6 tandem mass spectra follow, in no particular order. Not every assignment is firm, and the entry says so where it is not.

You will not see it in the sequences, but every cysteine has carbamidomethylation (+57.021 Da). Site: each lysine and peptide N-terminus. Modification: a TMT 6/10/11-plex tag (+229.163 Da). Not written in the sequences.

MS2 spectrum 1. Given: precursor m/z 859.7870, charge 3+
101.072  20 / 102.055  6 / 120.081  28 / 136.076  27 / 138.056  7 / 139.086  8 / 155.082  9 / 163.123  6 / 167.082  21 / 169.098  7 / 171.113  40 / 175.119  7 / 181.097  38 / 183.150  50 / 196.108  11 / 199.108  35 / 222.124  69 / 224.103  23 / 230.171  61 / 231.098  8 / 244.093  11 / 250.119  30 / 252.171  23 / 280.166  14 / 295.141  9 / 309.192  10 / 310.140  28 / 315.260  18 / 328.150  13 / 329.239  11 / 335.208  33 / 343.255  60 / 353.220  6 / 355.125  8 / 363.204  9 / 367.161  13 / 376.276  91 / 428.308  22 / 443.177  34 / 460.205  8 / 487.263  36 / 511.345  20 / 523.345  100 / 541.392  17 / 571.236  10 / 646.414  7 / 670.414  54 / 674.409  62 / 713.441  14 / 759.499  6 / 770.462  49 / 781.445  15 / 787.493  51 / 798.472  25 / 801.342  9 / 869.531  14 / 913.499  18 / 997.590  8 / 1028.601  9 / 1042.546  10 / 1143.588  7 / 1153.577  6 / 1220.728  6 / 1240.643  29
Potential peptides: no reliable match

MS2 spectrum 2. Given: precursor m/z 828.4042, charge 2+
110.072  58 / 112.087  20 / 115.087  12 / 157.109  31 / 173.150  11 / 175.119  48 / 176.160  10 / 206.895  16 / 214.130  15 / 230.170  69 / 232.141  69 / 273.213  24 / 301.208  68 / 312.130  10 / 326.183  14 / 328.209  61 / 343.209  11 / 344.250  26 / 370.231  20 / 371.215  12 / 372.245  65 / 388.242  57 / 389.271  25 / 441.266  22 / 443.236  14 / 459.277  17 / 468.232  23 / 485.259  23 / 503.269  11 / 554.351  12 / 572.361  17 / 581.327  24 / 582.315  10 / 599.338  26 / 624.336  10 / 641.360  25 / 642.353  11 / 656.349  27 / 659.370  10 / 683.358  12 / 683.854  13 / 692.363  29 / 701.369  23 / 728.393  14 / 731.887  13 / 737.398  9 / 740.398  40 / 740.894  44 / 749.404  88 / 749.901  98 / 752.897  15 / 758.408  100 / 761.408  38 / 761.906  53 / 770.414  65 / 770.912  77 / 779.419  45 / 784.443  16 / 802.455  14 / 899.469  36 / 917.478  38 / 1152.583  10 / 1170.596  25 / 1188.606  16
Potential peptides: {"AASLT(+79.97)EDRDRGR": "95%"}
Mass error: -3.2 ppm; Protein: Eukaryotic translation initiation factor 4 gamma 1 (EIF4G1, Q04637); Protein's organism: Homo sapiens
Interpreted peaks: imm(R-NH3) 112.087; y1-H2O+ 157.109; y1+ 175.119; y2-H2O+ 214.130; cleaved tag 230.170; y2+ 232.141; a1+ 273.213; b1+ 301.208; a2+ 344.250; y3-H2O+ 370.231; y3-NH3+ 371.215; b2+ 372.245; y3+ 388.242; b3-H2O+ 441.266; b3+ 459.277; y4-H2O+ 485.259; y4+ 503.269; b4-H2O+ 554.351; b4+ 572.361; y5-H2O+ 641.360; y5-H2O+ isotope 642.353; y5+ 659.370; b11-H3PO4++ 692.363; parent-H3PO4++ 779.419; b6-H3PO4+ 784.443; b7-H3PO4+ 899.469; b9-H3PO4+ 1170.596

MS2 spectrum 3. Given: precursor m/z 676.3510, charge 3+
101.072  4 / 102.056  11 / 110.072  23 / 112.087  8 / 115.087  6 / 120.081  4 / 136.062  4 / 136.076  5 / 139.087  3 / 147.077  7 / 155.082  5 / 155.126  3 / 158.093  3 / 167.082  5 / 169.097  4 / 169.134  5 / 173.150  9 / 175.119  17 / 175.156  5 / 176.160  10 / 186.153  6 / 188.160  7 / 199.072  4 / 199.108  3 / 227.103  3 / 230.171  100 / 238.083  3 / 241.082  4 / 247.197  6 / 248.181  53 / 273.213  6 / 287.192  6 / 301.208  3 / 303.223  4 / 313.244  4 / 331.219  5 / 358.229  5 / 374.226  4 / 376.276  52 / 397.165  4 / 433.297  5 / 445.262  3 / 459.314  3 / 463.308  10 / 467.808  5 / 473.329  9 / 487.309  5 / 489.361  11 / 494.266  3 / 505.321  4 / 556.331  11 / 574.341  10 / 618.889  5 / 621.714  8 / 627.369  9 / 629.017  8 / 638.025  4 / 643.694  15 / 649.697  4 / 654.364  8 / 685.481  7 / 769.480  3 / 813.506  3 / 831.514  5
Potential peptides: {"GSLSPCREPGTS(+79.97)LK": "55%", "GSLSPCREPGT(+79.97)SLK": "30%", "GSLS(+79.97)PCREPGTSLK": "15%"}
Protein: Ankyrin repeat domain-containing protein 35 (ANKRD35, Q8N283); Protein's organism: Homo sapiens
Interpreted peaks under the best match: imm(E) 102.056; imm(R-NH3) 112.087; cleaved tag 230.171; b1+ 287.192; b2+ 374.226; y1+ 376.276; a3+ 459.314; b3+ 487.309; y2+ 489.361; b7++ 494.266; b4-H2O+ 556.331; b4+ 574.341; parent-H3PO4+++ 643.694; y6-H3PO4+ 813.506

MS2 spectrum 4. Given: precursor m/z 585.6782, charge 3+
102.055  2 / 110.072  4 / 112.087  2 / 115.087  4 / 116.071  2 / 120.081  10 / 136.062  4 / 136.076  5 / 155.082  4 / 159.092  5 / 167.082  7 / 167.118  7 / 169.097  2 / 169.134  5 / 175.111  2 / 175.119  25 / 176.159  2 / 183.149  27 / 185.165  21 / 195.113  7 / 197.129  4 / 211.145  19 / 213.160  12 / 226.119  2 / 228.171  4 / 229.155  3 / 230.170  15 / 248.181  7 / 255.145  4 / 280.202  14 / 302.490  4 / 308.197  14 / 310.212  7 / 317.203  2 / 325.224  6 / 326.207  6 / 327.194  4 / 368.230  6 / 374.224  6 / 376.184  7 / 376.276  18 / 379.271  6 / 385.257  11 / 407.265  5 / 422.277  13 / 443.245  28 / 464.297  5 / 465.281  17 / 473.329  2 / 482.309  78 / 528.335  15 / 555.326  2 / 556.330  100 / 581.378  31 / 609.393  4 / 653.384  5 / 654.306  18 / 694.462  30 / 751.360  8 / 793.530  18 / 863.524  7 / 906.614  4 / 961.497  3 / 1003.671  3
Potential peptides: {"SGS(+79.97)LPPLVIVPPLR with an M+1 precursor": "99%"}
Protein: Coiled-coil domain-containing protein 142 (CCDC142, Q17RM4); Protein's organism: Homo sapiens
Interpreted peaks: imm(R-NH3) 112.087; int(PP-CO) 167.118; int(VP-CO) 169.134; y1+ 175.119; int(LP-CO) 183.149; int(LV-CO) 185.165; int(PP) 195.113; int(VP) 197.129; int(LP) 211.145; int(LV) 213.160; cleaved tag 230.170; int(LPP) 308.197; int(PLV) 310.212; b1+ 317.203; y3-NH3+ 368.230; b2+ 374.224; y3+ 385.257; int(PPLV) 407.265; b3-H3PO4+ 443.245; y4-H2O+ 464.297; y4-NH3+ 465.281; y4+ 482.309; b4-H3PO4+ 556.330; y5+ 581.378; b5-H3PO4+ 653.384; b4+ 654.306; y6+ 694.462; b5+ 751.360; y7+ 793.530; b7-H3PO4+ 863.524; y8+ 906.614; b7+ 961.497; y9+ 1003.671

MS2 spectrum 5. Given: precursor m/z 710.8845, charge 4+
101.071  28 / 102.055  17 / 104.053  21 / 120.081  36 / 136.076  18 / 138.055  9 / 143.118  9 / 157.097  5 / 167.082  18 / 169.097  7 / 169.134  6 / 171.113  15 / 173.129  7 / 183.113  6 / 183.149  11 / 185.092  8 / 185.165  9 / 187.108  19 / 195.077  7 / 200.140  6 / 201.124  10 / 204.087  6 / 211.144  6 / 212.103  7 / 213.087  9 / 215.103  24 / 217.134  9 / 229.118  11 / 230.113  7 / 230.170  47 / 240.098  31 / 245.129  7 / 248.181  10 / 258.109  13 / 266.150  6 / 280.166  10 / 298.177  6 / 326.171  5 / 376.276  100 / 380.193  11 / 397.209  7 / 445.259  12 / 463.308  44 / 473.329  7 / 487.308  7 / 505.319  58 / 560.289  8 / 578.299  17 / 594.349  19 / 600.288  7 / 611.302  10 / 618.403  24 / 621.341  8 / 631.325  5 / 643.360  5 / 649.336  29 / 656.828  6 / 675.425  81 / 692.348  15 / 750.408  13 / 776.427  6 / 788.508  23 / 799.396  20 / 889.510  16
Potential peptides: {"ASRYS(+79.97)IPDLAVDVEQVIGLEK": "65%", "AS(+79.97)RYSIPDLAVDVEQVIGLEK": "30%"}
Protein: Rap guanine nucleotide exchange factor 2 (RAPGEF2, Q9Y4G8); Protein's organism: Homo sapiens
Interpreted peaks under the best match: imm(Q) 101.071; imm(E) 102.055; imm(Y) 136.076; cleaved tag 230.170; int(IPD) 326.171; y1+ 376.276; int(PDLA) 397.209; b6-H3PO4++ 445.259; y2-H2O+ 487.308; y2+ 505.319; b8++ 600.288; int(PDLAVD) 611.302; y3+ 618.403; b10-H3PO4++ 643.360; b9++ 656.828; y4+ 675.425; b10++ 692.348; b12-H3PO4++ 750.408; b5-H3PO4+ 776.427; y5+ 788.508; b12++ 799.396; b6-H3PO4+ 889.510

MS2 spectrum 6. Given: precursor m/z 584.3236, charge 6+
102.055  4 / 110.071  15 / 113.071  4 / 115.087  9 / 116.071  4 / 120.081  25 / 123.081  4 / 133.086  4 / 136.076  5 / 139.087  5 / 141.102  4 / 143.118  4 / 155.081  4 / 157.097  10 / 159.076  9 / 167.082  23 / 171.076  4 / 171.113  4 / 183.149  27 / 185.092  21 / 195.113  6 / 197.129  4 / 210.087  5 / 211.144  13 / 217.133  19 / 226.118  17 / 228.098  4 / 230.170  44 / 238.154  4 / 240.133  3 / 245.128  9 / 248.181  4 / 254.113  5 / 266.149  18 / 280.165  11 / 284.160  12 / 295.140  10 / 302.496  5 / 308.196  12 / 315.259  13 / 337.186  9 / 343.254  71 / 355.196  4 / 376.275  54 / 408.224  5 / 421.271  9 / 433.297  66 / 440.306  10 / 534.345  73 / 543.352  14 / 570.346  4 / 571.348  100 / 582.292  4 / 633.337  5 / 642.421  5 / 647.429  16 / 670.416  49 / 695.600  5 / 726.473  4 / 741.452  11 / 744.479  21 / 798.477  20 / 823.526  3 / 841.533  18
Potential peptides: no peptide assigned

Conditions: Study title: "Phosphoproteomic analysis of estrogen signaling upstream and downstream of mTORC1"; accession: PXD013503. Material from Homo sapiens was analysed. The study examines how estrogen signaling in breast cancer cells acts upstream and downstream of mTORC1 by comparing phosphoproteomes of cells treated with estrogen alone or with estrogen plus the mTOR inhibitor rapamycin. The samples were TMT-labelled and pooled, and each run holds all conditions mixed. Instrument | Q Exactive.